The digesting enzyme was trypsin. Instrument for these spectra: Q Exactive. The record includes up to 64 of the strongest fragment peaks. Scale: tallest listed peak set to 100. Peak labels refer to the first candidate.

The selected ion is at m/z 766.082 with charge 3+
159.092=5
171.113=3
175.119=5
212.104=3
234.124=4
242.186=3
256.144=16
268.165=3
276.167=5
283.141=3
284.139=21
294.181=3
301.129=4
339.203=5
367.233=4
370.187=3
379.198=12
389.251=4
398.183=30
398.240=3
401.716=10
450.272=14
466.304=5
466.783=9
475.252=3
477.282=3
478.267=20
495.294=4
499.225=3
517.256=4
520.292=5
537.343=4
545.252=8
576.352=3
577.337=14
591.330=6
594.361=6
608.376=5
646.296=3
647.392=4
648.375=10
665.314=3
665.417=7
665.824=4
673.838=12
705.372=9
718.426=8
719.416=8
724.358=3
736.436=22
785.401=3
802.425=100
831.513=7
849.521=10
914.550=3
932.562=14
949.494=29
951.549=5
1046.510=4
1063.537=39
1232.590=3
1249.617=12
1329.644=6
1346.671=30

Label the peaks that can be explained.
ion	m/z
y_1	175.12
y_2	276.17
y_3	389.25
y_4	520.29
y_5	591.33
y_6	705.37
y_7	802.43
y_7^2	401.72
y_8	949.49
y_8^2	475.25
y_9	1063.54
y_10	1249.62
y_11	1346.67
y_11^2	673.84
y_12^2	724.36
b_3	339.20
b_5	495.29
b_6	594.36
b_8	736.44
b_9	849.52
y_7-NH3	785.40
y_9-NH3	1046.51
y_10-NH3	1232.59
y_11-NH3	1329.64
b_4-NH3	379.20
b_5-H2O	477.28
b_5-NH3	478.27
b_6-H2O	576.35
b_6-NH3	577.34
b_7-H2O	647.39
b_7-NH3	648.38
b_8-H2O	718.43
b_8-NH3	719.42
b_9-H2O	831.51
b_10-H2O	932.56
int IG	171.11
int PN	212.10
int PW-CO	256.14
int PIG	268.17
int PNA	283.14
int PW	284.14
int WN	301.13
int PIGV	367.23
int PWN	398.18
int PIGVV	466.30
int TPWN	499.23
int PIGVVA	537.34
int PWNF	545.25
immonium W	159.09

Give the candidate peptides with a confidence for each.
{"QPIGVVAAITPWNFPNAMITR": "99%"}

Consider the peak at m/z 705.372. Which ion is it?
Peak m/z 705.372 -> y_6: the last 6 residues (NAMITR), charge 1+.